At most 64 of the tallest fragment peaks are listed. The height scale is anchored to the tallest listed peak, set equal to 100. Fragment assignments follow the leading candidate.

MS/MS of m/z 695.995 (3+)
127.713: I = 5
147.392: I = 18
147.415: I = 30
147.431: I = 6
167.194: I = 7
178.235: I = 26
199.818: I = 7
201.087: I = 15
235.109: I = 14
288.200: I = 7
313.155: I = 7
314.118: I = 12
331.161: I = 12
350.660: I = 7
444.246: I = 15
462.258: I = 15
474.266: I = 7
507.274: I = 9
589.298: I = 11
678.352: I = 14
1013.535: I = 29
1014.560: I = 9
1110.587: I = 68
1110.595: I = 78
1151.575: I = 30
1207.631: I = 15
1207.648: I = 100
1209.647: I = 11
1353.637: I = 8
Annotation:
* 1207.648 = y11
* 1110.587 = y10
* 1013.535 = y9
* 201.087 = b2
* 314.118 = b3-H2O
* 507.274 = y9²⁺
* 474.266 = y4
* 288.200 = y2
Call: EAMANSGSMPPPAENKGELR, 90%
Molecular formula: C85H140N26O31S2
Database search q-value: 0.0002
Protein's organism: Trichoplusia ni
Observed mass: 2084.963 Da
Residues whose order the peaks leave open: E1-A2, M3-M9, P12-K16, G17-E18, L19-R20

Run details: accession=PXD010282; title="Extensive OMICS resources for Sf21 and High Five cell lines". Organisms in this study: Spodoptera frugiperda and Trichoplusia ni. Sample details: strain: High Five; material: cells; extract: tryptic peptides, high pH reversed-phase prefractionated; method: MaxQuant Andromeda peak list, HCD FTMS. Protein cleavage by trypsin. Where isotope peaks gave a fragment's charge, it was converted to its singly charged m/z.